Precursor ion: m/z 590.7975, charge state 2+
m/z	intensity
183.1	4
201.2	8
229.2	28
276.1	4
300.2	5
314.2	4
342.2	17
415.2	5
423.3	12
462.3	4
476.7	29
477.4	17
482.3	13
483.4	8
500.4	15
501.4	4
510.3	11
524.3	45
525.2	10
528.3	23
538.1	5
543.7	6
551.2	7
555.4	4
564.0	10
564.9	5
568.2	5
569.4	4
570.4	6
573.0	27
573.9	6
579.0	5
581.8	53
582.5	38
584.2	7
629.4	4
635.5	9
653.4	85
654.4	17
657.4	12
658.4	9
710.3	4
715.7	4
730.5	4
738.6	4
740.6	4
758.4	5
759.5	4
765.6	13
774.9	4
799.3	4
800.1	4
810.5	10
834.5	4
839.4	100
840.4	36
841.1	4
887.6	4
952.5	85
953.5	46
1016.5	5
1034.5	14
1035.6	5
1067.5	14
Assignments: {"y6": 839.4, "y7": 952.5, "y5": 653.4, "precursor-H2O++": 581.8, "y7 iso1": 953.5, "y4": 524.3, "y6 iso1": 840.4, "y7++": 476.7, "b2": 229.2, "b4": 528.3, "y5 iso1": 654.4, "b3": 342.2, "y8": 1067.5, "b8": 1034.5, "y3": 423.3, "b5": 657.4, "b4-H2O": 510.3, "y4 iso1": 525.2, "a2": 201.2, "b6": 758.4, "b8-H2O": 1016.5, "b8 iso1": 1035.6, "y2": 276.1, "a3": 314.2, "a6": 730.5, "a5": 629.4}
Rank 1: LDLWETFEK
Conf.: 99%
Alternatives: none
Modified residues: none
Calculated mass: 1179.5812 Da
Precursor mass error: -0.6 ppm
Share of listed intensity explained: 70%
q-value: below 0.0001
Precursor neutral mass: 1179.580 Da

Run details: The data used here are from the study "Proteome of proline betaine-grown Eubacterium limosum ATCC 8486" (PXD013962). The analysed material came from Eubacterium limosum. The sample: strain: ATCC 8486; material: cells; medium: defined medium with 50 mM proline betaine; treatment: growth substrate proline betaine. Protease used: trypsin. Tandem mass spectra were obtained on Orbitrap Fusion. Fragment tolerance: 0.5 m/z.